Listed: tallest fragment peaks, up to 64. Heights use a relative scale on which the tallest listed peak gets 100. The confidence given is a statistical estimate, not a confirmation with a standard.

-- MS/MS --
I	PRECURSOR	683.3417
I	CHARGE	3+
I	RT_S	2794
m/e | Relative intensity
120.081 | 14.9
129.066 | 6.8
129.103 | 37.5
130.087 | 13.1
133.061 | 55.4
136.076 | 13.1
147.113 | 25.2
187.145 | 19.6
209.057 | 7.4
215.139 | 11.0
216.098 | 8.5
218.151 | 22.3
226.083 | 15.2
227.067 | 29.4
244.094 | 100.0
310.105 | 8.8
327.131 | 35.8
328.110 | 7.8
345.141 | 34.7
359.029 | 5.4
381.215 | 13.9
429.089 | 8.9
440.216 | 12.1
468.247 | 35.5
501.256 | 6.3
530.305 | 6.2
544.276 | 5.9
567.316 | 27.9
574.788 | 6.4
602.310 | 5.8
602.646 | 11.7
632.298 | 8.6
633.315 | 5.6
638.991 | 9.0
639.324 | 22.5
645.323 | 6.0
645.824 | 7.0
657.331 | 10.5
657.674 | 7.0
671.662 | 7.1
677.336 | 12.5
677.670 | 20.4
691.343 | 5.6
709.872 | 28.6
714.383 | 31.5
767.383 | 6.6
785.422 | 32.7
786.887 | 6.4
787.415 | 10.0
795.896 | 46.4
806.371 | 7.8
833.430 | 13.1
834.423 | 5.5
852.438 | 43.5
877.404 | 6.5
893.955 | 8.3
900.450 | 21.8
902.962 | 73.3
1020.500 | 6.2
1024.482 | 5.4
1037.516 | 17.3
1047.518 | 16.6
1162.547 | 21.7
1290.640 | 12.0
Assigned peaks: 147.113 = y(1) +K | 218.151 = y(2) +A | 381.215 = y(3) +Y | 468.247 = y(4) +S | 567.316 = y(5) +V | 714.383 = y(6) +F | 785.422 = y(7) +A | 900.450 = y(8) +D | 1047.518 = y(9) +F | 1162.547 = y(10) +D | 1290.640 = y(11) +K | 645.824 = y(11)++ | 709.872 = y(12)++ +K | 767.383 = y(13)++ +D | 795.896 = y(14)++ +G | 852.438 = y(15)++ +L | 902.962 = y(16)++ +T | 602.310 = y(16)+++ | 244.094 = b(2) +DQ | 345.141 = b(3) +T | 501.256 = b(9)++ | 574.788 = b(10)++ +F | 632.298 = b(11)++ +D | 129.103 = y(1)-H2O | 130.087 = y(1)-NH3 | 786.887 = y(14)-H2O++ | 893.955 = y(16)-H2O++ | 226.083 = b(2)-H2O | 227.067 = b(2)-NH3 | 327.131 = b(3)-H2O | 440.216 = b(4)-H2O | 216.098 = a(2) | 677.336 = parent-H2O+++ | 677.670 = parent-NH3+++ | 187.145 = int(TL-CO) | 215.139 = int(TL) | 120.081 = imm F | 136.076 = imm Y | 602.646 = y(16)+++ isotope
Peptide candidates:
- DQTLGDKKDFDAFVSYAK	99%
Calculated monoisotopic mass: 2046.9898 Da
Explained intensity: 78%
Bonds covered: 16 of 17
Taxon: Homo sapiens
Order not shown by the fragments: D1-Q2

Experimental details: This sample is of Homo sapiens origin. Digestion was done with trypsin. Precursors were fragmented using HCD.